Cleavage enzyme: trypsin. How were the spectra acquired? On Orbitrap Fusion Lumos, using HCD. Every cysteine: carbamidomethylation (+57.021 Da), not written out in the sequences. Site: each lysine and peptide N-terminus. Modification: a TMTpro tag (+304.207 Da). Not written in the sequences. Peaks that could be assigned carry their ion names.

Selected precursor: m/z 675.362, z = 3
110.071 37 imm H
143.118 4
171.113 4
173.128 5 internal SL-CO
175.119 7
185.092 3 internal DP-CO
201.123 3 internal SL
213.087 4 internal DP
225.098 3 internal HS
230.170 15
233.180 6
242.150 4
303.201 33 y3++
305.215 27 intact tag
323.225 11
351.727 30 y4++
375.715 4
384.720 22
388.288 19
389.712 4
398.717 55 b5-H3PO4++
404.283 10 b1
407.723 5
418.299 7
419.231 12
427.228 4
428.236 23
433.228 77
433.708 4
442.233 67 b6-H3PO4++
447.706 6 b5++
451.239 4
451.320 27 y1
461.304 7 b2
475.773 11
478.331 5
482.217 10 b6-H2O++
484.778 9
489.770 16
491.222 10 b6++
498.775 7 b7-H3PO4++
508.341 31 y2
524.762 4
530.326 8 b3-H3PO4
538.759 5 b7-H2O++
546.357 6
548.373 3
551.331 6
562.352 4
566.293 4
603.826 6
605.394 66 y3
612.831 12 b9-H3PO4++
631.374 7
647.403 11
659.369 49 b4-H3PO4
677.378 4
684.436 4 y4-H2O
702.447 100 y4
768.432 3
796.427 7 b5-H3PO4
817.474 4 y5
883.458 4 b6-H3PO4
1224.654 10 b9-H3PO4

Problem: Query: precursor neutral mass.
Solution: Take the m/z, subtract 1.00728, multiply what remains by 3, and you get 2023.064 Da.

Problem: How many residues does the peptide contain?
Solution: A total of 13 residues.

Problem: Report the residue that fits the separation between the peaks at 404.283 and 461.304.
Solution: Gap: 57.021 | Match: glycine (G) | Residue mass: 57.021

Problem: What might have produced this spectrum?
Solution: VGS(ph)EHSLLDPPGK
ID confidence: probable, 90%
Close rivals: VGSEHS(ph)LLDPPGK (unlikely, 5%)
The peaks do not settle the modification site.

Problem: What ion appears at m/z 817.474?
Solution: The ion y5 gives the peak at m/z 817.474; it corresponds to the last 5 residues (DPPGK), charge 1+.

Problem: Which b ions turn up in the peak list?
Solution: b1, b2, b5 and b6.